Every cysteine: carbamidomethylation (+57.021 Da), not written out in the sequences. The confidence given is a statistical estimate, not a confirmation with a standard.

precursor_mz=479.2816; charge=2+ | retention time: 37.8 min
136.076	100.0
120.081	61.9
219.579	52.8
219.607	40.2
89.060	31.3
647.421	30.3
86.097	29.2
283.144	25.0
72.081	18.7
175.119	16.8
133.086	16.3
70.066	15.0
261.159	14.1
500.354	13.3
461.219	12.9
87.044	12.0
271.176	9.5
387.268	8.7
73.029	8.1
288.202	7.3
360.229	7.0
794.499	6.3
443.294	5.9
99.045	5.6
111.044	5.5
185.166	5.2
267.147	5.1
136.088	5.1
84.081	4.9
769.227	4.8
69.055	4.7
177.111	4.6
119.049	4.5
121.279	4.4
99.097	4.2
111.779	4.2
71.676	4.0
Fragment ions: 175.119 = y1; 288.202 = y2; 387.268 = y3; 500.354 = y4; 647.421 = y5; 794.499 = y6; 271.176 = y2-NH3; 283.144 = a2; 261.159 = int. FL; 360.229 = int. FLV; 72.081 = V immonium; 86.097 = L/I immonium; 120.081 = F immonium; 136.076 = Y immonium
Sequence: YFFLVLR 99%
Mods: none; Theoretical neutral mass: 956.5484 Da; Precursor mass error: +0.3 ppm; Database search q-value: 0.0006; Organism: Plasmodium falciparum; Precursor neutral mass: 956.549 Da

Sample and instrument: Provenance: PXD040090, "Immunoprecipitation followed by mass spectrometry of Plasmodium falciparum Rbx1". The sample comes from Plasmodium falciparum 3D7. The sample: genotype: episomal PfRbx1-myc expression; treatment: Myc-Trap immunoprecipitation; extract: anti-Myc immunoprecipitate eluate. The protein sample was treated with trypsin for digestion. Which instrument and fragmentation? Q Exactive HF and HCD.